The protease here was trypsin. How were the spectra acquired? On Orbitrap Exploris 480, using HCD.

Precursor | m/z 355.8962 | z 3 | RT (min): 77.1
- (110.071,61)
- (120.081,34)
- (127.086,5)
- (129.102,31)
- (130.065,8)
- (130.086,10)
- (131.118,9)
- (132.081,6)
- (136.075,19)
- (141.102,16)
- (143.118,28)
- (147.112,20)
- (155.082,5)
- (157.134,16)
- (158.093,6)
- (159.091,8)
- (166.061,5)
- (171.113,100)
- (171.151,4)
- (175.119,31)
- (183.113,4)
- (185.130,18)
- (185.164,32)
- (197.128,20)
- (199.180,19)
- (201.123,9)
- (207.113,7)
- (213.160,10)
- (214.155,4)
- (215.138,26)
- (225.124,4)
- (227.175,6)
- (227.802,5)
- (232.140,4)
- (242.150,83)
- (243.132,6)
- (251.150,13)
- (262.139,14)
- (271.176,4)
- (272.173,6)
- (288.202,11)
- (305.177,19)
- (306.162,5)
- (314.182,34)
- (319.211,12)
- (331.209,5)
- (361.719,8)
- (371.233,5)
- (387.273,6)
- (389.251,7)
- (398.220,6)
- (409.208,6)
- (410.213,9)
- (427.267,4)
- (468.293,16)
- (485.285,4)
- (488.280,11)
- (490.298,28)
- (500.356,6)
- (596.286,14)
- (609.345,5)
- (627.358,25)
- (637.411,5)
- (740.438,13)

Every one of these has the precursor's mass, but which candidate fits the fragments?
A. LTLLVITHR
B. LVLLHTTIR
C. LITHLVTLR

B: LVLLHTTIR. Per candidate, the matched b and y ions number 3 for A, 9 for B and 4 for C.

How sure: very high
Annotation: {"imm. H": 110.071, "y1-NH3": 158.093, "y1": 175.119, "a2": 185.164, "b2": 213.160, "y2-NH3": 271.176, "y2": 288.202, "y5-H2O(2+)": 305.177, "y5(2+)": 314.182, "y6-H2O(2+)": 361.719, "y3": 389.251, "y7(2+)": 427.267, "y4": 490.298, "y5-H2O": 609.345, "y5": 627.358, "y6": 740.438}